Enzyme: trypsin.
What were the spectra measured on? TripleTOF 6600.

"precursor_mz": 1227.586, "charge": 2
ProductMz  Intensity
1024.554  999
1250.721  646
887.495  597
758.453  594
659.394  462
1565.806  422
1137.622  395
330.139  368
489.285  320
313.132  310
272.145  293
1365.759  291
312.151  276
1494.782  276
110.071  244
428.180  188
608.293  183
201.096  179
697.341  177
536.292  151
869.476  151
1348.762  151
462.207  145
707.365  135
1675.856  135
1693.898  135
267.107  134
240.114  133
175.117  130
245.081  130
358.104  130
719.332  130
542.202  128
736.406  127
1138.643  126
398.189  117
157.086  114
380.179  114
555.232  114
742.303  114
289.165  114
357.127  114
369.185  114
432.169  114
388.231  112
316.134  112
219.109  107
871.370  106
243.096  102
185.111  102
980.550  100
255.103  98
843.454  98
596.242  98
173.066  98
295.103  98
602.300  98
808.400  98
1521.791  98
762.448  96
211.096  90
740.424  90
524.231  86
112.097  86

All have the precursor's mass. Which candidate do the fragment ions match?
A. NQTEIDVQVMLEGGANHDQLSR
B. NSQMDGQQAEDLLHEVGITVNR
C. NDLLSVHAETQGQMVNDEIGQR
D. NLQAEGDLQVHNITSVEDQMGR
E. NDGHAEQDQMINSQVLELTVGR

Option B. Per candidate, the matched b and y ions number 1 for A, 15 for B, 2 for C, 1 for D and 1 for E.

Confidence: confident
Peak labels: immonium H (110.07), y1 (175.12), internal HE (267.11), y2 (289.17), b3 (330.14), y3 (388.23), y4 (489.29), y6 (659.39), y7 (758.45), y8-H2O (869.48), y8 (887.50), y9 (1024.55), y10 (1137.62), y11 (1250.72), y12 (1365.76), y13 (1494.78), y14 (1565.81), y15-H2O (1675.86), y15 (1693.90)